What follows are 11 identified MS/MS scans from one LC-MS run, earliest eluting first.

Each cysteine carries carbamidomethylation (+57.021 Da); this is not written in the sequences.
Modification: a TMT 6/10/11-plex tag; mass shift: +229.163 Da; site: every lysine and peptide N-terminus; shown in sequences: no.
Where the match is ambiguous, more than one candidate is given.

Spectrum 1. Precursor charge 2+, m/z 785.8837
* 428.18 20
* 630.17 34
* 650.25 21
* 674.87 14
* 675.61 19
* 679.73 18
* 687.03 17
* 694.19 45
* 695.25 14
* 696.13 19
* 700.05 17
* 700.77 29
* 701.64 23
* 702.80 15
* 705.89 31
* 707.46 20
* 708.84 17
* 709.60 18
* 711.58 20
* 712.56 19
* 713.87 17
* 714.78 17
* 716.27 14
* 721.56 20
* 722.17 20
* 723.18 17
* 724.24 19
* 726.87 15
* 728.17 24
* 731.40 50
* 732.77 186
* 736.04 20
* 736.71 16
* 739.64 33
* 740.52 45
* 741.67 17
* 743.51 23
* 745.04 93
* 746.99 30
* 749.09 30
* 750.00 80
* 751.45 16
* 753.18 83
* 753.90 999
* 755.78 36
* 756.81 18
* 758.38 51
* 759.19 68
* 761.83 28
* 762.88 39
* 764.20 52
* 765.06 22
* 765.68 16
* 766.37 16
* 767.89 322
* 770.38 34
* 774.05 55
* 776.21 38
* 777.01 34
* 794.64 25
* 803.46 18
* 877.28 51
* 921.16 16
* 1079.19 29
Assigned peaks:
  650.25 y3
  749.09 y4
  877.28 y5
  1079.19 y7
  694.19 b4
  695.25 b4 13C
Putative peptide: M(+15.99)DSDQVCNK 90%

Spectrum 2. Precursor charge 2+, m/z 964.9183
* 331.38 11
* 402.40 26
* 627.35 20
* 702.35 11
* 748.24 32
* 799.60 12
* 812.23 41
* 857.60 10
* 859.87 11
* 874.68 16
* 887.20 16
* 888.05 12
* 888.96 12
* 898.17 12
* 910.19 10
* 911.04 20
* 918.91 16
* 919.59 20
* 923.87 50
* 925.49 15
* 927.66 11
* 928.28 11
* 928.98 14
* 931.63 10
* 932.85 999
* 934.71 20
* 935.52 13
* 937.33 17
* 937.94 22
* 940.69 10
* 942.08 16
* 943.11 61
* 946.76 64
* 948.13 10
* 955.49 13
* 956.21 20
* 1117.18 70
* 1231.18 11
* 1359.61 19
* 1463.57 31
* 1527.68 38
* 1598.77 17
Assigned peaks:
  812.23 y6
  1527.68 y13
  402.40 b2
  627.35 b4
  956.21 p-18(2+)
Putative peptide: TAPQASGCDLM(+15.99)CCGR 90%

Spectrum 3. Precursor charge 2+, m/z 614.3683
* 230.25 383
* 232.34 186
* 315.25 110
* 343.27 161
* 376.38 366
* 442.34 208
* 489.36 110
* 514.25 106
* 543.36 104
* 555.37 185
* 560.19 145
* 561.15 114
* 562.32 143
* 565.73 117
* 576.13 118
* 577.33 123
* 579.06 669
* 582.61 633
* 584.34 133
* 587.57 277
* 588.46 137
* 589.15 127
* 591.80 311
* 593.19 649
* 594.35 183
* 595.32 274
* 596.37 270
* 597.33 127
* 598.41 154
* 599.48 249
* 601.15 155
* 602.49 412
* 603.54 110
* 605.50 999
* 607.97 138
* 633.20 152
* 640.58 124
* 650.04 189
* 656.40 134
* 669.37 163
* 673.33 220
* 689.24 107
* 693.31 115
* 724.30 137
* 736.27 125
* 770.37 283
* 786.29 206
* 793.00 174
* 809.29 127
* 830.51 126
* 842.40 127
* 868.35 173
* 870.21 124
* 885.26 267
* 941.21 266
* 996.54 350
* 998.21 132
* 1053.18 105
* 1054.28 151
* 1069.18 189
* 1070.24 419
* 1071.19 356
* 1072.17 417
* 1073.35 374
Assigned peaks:
  673.33 y6
  786.29 y7
  885.26 y8
  343.27 b1
  442.34 b2
  555.37 b3
  656.40 b4
  770.37 b5
  996.54 b7
  868.35 y8-17
  315.25 a1
  605.50 p-18(2+)
Putative peptide: LVLTNPEGR 99%

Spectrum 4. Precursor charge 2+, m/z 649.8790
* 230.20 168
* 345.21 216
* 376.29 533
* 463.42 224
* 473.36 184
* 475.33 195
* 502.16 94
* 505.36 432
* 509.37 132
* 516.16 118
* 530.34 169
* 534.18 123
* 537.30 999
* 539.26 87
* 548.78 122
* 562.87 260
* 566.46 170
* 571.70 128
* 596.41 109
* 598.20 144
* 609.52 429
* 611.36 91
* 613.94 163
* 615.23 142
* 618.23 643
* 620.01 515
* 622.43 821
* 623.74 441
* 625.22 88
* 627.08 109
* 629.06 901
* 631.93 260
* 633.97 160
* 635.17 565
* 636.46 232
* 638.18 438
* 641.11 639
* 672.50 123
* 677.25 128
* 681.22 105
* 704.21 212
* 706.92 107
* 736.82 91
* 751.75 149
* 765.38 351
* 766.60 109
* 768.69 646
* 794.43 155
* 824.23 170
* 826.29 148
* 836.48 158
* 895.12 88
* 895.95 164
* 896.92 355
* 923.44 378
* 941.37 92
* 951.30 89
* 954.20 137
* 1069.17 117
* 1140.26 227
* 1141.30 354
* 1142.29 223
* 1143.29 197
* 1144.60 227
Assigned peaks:
  376.29 y1
  475.33 y2
  622.43 y3
  345.21 b1
  473.36 b2
  530.34 b3
  677.25 b4
  824.23 b5
  923.44 b6
  502.16 a3
  641.11 p-18(2+)
Putative peptide: DQGFFVK 98%

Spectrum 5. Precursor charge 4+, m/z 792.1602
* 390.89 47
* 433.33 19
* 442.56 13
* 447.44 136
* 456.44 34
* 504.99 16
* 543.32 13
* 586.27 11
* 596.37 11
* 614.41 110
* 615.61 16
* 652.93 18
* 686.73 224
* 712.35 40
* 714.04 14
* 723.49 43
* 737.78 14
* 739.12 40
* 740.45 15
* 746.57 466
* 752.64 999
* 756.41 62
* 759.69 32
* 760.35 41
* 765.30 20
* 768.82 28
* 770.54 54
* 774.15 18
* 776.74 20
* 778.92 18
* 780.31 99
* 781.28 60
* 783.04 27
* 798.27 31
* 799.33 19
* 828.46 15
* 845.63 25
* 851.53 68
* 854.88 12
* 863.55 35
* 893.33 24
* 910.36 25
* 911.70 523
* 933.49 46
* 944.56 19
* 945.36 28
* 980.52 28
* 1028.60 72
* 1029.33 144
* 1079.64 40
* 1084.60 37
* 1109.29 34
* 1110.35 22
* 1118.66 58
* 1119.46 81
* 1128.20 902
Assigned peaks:
  933.49 y9
  712.35 y15(2+)
  1029.33 y21(2+)
  686.73 y21(3+)
  1079.64 y22(2+)
  1128.20 y23(2+)
  752.64 y23(3+)
  614.41 b4
  780.31 b6-18
  911.70 b7 or b16-18(2+)
  1119.46 y23-18(2+) or y23-17(2+)
  781.28 b6-18 13C
Putative peptide: EPSAPSIPTPAYQSSPAGGHAPTPPTPAPR 90%

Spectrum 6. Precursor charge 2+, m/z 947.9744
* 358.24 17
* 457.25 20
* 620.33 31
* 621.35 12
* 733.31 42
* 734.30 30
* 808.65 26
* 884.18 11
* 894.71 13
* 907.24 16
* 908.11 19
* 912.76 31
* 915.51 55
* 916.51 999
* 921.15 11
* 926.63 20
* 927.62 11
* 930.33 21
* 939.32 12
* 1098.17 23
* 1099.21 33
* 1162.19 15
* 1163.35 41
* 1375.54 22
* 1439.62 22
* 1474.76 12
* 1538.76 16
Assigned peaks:
  358.24 b1
  457.25 b2
  620.33 b3
  733.31 b4
  621.35 b3 13C
Putative peptide: QVYLPM(+15.99)SYCYAVR 90%

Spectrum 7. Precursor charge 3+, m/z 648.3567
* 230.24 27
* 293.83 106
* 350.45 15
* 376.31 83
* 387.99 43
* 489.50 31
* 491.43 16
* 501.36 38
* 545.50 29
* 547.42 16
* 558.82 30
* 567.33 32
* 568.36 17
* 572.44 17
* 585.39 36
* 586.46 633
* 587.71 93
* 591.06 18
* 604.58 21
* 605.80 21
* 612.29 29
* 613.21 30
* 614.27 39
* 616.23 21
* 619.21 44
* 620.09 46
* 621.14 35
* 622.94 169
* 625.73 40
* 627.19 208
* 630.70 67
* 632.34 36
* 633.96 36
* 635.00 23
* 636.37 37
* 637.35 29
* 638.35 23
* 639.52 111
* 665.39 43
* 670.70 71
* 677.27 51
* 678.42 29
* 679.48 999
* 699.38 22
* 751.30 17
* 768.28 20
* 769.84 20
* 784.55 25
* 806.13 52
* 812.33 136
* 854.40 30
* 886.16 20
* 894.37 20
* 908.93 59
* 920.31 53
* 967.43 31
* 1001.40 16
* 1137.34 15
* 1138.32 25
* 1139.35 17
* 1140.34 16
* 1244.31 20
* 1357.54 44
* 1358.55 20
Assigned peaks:
  376.31 y1
  489.50 y2
  586.46 y3
  293.83 y3(2+)
  699.38 y4
  545.50 y7(2+)
  567.33 b3
  854.40 b6
  501.36 b7(2+)
  558.82 b8(2+)
  622.94 b9(2+)
  1357.54 b10
  679.48 b10(2+)
  784.55 b12(2+)
  1358.55 b10 13C
Putative peptide: SYSSSLM(+15.99)DQIPIK 99%

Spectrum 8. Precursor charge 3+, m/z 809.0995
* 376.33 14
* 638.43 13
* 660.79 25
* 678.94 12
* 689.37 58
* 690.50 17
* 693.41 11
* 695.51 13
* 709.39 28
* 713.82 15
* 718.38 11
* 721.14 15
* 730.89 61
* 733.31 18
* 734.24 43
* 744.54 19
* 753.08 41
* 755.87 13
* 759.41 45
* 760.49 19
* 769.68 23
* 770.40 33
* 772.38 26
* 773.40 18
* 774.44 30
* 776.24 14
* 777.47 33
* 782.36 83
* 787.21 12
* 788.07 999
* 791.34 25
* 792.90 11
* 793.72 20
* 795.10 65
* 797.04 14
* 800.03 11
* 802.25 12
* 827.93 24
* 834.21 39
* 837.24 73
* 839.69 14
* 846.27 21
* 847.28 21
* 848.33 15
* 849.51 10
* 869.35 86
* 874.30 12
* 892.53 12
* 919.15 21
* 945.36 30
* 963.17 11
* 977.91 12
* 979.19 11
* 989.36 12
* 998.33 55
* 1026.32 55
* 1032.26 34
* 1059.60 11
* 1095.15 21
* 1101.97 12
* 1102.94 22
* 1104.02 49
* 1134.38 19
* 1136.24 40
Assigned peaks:
  759.41 y5
  689.37 b5
  919.15 b15(2+)
  869.35 b14(2+) or y13(2+)
  690.50 b5 13C
  760.49 y5 13C
Putative peptide: SSLGDM(+15.99)FSPIRDDAVVNK 90%

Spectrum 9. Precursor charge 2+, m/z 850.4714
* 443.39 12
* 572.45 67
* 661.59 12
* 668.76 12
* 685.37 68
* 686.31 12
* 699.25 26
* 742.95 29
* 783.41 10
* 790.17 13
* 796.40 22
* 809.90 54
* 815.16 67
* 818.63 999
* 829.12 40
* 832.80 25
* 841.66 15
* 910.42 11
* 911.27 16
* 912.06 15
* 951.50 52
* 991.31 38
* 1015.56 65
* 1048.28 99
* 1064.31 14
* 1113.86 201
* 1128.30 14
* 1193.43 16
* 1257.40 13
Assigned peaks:
  1015.56 y8
  572.45 b3
  685.37 b4
  686.31 b4 13C
Putative peptide: NVEIPQLNQLM(+15.99)R 90%

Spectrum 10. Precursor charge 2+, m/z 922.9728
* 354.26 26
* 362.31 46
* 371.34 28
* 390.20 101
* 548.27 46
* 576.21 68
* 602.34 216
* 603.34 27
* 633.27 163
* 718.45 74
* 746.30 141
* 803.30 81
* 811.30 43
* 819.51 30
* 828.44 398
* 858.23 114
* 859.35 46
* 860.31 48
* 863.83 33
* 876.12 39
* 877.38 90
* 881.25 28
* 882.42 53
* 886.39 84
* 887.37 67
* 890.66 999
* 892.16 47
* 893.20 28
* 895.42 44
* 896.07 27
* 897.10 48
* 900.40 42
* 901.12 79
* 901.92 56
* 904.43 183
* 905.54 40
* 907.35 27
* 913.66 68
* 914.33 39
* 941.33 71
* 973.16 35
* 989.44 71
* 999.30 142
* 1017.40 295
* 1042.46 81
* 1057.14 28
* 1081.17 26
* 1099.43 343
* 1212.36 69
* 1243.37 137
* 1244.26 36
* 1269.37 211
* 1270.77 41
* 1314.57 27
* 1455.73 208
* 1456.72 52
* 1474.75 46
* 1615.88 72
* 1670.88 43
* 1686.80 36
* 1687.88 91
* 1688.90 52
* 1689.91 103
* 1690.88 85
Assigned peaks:
  371.34 y3
  602.34 y5
  828.44 y7
  941.33 y8
  1042.46 y9
  1099.43 y10
  1269.37 y12
  1455.73 y13
  390.20 b1
  576.21 b2
  633.27 b3
  746.30 b4
  803.30 b5
  904.43 b6
  1017.40 b7
  1243.37 b9
  1314.57 b10
  1474.75 b11
  1670.88 b13
  354.26 y3-17
  811.30 y7-17
  886.39 b6-18
  999.30 b7-18
  362.31 a1
  548.27 a2
  718.45 a4
  989.44 a7
  603.34 y5 13C
  905.54 b6 13C
  1244.26 b9 13C
Putative peptide: CWGIGTIPEACPVR 99%

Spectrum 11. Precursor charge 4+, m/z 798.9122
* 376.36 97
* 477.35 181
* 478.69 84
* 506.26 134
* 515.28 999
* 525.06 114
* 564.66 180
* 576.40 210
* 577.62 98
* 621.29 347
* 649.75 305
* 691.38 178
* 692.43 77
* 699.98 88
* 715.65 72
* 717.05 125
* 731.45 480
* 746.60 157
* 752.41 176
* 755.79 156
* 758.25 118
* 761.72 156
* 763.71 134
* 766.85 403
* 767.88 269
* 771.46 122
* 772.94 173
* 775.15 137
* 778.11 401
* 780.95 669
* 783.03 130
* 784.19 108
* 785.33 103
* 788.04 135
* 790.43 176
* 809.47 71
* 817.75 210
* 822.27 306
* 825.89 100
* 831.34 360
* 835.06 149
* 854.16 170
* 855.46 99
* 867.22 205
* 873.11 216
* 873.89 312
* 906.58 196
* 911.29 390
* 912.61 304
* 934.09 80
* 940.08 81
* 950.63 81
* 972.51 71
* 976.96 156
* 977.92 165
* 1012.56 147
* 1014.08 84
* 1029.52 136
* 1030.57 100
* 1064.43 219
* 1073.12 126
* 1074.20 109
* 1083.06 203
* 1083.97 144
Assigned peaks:
  376.36 y1
  477.35 y2
  576.40 y3
  691.38 y4
  911.29 y6
  766.85 y11(2+)
  817.75 y12(2+)
  867.22 y13(2+)
  976.96 y15(2+)
  1083.06 y17(2+)
  649.75 b10(2+)
  831.34 b13(2+)
  972.51 b15(2+)
  1029.52 b16(2+)
  1073.12 b17(2+)
  715.65 b17(3+)
  621.29 b9(2+) or b3-17
  692.43 y4 13C
Putative peptide: DRHFAGDVLGYVTPWNSHGYDVTK 99%

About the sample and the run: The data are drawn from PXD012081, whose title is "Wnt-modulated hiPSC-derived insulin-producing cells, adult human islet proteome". Biological source: Homo sapiens. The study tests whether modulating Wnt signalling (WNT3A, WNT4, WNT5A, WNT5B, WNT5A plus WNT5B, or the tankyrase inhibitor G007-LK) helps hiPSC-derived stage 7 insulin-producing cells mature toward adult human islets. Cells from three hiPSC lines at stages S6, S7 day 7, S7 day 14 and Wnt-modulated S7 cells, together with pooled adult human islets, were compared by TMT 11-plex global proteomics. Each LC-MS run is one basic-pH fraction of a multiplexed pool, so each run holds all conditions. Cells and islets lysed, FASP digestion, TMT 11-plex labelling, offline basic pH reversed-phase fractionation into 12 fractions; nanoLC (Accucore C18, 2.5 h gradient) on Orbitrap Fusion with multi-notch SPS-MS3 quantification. Sample details: run type: fraction series; material: hiPSC-derived pancreatic endocrine cells and adult pancreatic islets (mixed in TMT pool); extract: basic pH reversed-phase peptide fraction. Cleaved with trypsin. Data were collected with CID fragmentation on Orbitrap Fusion. The fragment scans are low resolution (about ±0.5 m/z).